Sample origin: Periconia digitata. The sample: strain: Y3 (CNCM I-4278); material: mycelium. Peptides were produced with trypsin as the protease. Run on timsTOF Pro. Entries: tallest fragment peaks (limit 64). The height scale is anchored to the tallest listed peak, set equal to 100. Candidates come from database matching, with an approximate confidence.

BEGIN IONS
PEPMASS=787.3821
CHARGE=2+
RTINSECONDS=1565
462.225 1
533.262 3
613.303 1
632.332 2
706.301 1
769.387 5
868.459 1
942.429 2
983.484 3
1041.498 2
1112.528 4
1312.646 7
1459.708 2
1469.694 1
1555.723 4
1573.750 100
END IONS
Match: NFSLEDVHVAGTER (99%)
Formula: C67H104N20O24 | Mass error: -2.3 ppm | Intensity explained: 96% | Cleavages seen: 9 of 13 | Protein's organism: Periconia digitata | Observed mass: 1572.750 Da
Assigned peaks:
462.225 y4
533.262 y5
632.332 y6
769.387 y7
868.459 y8
983.484 y9
613.303 y11^2
1312.646 y12
1459.708 y13
706.301 b6
942.429 b8
1041.498 b9
1112.528 b10
1573.750 precursor